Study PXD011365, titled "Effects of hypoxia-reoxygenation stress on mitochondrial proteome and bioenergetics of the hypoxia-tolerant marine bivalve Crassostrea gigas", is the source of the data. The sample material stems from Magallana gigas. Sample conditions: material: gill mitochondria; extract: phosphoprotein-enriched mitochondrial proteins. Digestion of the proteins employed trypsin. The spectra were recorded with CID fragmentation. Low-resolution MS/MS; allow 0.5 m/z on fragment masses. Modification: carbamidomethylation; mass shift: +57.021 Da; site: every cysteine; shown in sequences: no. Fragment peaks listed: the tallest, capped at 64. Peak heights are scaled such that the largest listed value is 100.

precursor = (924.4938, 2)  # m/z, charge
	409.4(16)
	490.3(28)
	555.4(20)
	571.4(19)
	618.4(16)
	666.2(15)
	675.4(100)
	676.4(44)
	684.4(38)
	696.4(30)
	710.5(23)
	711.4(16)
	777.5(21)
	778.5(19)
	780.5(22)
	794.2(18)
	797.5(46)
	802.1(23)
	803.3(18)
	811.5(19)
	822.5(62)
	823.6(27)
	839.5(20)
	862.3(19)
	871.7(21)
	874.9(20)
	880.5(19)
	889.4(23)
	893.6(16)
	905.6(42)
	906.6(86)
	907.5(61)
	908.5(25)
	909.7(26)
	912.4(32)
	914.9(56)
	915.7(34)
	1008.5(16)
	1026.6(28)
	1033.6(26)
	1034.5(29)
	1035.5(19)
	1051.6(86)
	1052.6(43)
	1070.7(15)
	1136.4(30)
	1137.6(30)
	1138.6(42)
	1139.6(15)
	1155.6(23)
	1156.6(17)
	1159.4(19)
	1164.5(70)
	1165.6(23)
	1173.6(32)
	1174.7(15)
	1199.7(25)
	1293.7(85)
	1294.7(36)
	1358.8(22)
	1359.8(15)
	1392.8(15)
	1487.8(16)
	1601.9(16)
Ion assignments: 490.3 [y4+], 618.4 [y5+], 675.4 [y6+], 822.5 [y7+], 1051.6 [y9+], 1164.5 [y10+], 1293.7 [y11+], 1392.8 [y12+], 811.5 [y14++], 555.4 [b5+], 684.4 [b6+], 797.5 [b7+], 1026.6 [b9+], 1173.6 [b10+], 1358.8 [b12+], 1487.8 [b13+], 1034.5 [y9-NH3+], 780.5 [b7-NH3+], 1008.5 [b9-H2O+], 1155.6 [b10-H2O+], 676.4 [y6+ isotope], 823.6 [y7+ isotope], 1035.5 [y9-NH3+ isotope], 1052.6 [y9+ isotope], 1165.6 [y10+ isotope], 1174.7 [b10+ isotope], 1294.7 [y11+ isotope], 1359.8 [b12+ isotope]
Possible identities:
- IINDVEIQTFGQELTK, probability 85%
- ILNDVEIQTFGQELTK, probability 15%
Mods: none
Molecular formula: C82H134N20O28
Precursor error: +2.9 ppm
Explained intensity: 51%
Bonds covered: 10 of 15
Measured neutral mass: 1846.973 Da
Residues whose order the peaks leave open: N3-D4, Q8-T9, L14-K16